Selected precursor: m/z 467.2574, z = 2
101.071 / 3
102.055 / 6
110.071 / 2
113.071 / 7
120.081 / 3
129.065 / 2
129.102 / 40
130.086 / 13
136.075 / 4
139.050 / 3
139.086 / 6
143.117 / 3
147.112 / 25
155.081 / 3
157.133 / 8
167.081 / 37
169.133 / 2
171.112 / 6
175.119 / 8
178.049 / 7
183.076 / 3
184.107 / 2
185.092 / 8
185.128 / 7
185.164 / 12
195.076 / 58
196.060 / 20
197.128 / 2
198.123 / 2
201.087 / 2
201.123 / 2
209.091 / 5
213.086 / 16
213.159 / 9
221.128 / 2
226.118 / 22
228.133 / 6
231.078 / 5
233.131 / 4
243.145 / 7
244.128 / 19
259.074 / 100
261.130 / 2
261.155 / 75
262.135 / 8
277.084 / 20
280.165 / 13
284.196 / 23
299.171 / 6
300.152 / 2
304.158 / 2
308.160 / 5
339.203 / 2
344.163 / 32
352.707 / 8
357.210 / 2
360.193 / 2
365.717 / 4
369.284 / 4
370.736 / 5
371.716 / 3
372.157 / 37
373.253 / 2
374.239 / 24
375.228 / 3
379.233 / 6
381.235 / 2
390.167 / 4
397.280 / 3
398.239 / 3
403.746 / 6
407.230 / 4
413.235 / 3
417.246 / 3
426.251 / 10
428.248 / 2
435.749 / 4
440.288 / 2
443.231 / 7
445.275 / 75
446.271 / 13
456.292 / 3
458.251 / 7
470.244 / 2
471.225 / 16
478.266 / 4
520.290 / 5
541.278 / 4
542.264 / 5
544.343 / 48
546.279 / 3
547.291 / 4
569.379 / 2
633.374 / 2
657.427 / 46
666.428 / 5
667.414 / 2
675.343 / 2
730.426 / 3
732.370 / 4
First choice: Q[+0.9840]M[+15.9949]IVAINK
Estimated confidence: 0.99
PTMs: deamidation on Q1 and oxidation on M2
Elemental formula: C40H72N10O13S
Calculated monoisotopic mass: 932.5001 Da
Precursor mass error: +0.2 ppm
Intensity explained: 62%
Matched peaks:
259.074  b2-H2O
261.155  y2
445.275  y4
544.343  y5
657.427  y6
129.102  y1-H2O
372.157  b3-H2O
147.112  y1
374.239  y3
284.196  int IVA
277.084  b2
244.128  y2-NH3
471.225  b4-H2O
213.086  b2-CH4SO
130.086  y1-NH3
185.164  int IV-CO
213.159  int IV
157.133  int AI-CO
458.251  precursor-H2O++
185.128  int AI
243.145  y2-H2O
299.171  int AIN
102.055  a1
228.133  int IN
171.112  int VA
542.264  b5-H2O
390.167  b3
143.117  int VA-CO
397.280  int IVAI
398.239  int VAIN
428.248  y4-NH3
357.210  y3-NH3
360.193  int M[+15.9949]IV

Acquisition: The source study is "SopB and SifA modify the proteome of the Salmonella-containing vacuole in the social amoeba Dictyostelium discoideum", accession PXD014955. The study covers Dictyostelium discoideum and Salmonella enterica subsp. enterica serovar Typhimurium str. 14028S. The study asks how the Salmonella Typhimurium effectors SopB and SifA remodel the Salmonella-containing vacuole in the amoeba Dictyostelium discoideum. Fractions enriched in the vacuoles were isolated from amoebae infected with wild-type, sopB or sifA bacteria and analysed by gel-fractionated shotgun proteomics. Vacuole-enriched fractions run on NuPAGE 4-12% gel, each lane cut into 10 slices, reduced, alkylated, in-gel trypsin digestion, C18 desalting; nano-LC (EASY-nLC 1000, 15 cm C18, 30 min gradient) on Q Exactive Plus, DDA top-10 HCD. Conditions of this sample: fraction: gel slice 5. Cleavage enzyme: trypsin. Fragmentation was carried out by HCD.